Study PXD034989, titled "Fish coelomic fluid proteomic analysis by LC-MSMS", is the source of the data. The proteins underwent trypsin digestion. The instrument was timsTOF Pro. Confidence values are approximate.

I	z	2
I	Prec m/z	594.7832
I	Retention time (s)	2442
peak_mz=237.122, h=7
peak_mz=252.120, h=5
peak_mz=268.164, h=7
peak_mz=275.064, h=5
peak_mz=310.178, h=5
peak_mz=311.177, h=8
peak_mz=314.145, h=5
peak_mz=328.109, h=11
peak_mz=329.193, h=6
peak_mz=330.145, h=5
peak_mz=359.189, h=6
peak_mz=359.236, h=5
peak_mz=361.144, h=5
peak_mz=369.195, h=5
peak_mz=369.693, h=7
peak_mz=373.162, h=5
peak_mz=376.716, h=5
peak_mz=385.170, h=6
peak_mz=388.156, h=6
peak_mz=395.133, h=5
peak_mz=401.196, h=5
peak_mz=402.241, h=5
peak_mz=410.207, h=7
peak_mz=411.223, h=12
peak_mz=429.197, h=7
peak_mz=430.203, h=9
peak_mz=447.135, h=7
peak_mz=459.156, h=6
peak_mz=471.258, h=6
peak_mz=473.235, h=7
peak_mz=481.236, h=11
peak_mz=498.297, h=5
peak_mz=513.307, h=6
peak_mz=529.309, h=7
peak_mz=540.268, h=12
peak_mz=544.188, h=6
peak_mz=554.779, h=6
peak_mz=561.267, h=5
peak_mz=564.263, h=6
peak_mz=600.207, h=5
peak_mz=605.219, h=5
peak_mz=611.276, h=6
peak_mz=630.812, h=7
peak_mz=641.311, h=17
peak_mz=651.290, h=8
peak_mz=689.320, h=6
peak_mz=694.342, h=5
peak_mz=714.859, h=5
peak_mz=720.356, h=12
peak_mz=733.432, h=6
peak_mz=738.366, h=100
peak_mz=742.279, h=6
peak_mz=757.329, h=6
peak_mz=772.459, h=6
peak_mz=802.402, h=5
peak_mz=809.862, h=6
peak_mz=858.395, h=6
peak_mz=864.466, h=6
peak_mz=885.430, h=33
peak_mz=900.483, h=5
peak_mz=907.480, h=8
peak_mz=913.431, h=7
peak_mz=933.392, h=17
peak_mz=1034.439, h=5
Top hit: ATMFPTETYK
Confidence: confident, 99%
Formula: C54H81N11O17S; Matched intensity: 37%; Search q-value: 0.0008; Residues the ladder does not order: A1-M3, Y9-K10
Peaks accounted for: y2 (310.18) | y3 (411.22) | y4 (540.27) | y5 (641.31) | y6 (738.37) | y6^2+ (369.69) | y7 (885.43) | y6-18 (720.36) | internal PTET (429.20)